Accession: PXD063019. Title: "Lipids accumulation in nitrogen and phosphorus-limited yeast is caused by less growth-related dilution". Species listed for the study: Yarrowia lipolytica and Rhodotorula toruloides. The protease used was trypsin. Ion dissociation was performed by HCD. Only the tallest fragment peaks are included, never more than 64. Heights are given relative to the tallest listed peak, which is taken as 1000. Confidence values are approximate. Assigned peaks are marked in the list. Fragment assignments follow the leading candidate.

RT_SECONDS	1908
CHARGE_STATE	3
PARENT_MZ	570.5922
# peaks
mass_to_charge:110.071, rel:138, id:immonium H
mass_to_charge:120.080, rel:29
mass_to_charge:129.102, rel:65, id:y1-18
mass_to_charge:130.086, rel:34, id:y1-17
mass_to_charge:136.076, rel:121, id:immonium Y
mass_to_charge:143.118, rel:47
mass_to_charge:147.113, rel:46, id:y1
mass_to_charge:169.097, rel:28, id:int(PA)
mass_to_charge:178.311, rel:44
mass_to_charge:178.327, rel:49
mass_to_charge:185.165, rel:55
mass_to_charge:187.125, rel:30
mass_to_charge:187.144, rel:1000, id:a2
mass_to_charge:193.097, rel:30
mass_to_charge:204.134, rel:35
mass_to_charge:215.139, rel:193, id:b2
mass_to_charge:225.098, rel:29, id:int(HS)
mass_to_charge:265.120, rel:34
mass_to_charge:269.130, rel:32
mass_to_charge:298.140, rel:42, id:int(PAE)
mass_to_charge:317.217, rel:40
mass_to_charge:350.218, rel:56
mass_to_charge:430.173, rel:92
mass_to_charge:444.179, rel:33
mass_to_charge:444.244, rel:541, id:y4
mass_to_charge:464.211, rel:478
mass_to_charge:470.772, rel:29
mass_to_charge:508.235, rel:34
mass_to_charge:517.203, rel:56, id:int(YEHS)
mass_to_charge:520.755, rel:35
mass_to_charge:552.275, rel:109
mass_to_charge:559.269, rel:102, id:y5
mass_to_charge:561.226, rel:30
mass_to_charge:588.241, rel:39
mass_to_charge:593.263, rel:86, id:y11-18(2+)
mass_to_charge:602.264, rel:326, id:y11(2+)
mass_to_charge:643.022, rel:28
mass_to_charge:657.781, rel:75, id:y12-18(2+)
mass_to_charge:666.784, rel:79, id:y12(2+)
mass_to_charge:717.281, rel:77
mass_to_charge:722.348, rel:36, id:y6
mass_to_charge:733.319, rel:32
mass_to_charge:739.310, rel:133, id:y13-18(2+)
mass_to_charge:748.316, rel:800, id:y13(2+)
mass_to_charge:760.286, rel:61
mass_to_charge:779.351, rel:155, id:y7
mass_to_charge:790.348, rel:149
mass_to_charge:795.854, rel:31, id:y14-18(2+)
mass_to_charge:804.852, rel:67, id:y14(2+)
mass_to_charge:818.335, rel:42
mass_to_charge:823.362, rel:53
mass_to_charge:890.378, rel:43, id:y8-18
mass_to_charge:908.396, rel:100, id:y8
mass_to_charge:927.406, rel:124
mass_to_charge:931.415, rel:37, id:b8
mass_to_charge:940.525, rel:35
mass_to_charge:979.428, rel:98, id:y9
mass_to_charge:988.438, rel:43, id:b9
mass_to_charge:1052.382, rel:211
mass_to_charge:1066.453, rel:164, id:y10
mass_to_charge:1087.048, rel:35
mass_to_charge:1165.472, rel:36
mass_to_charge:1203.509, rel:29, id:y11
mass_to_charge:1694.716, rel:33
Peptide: TLYEHSAEGYDPAEK (confident)
Modified residues: none
Calculated monoisotopic mass: 1708.7580 Da
Precursor mass error: -1.9 ppm
Matched intensity: 67%
Bond coverage: 12 of 14
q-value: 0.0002
Residues the ladder does not order: P12-E14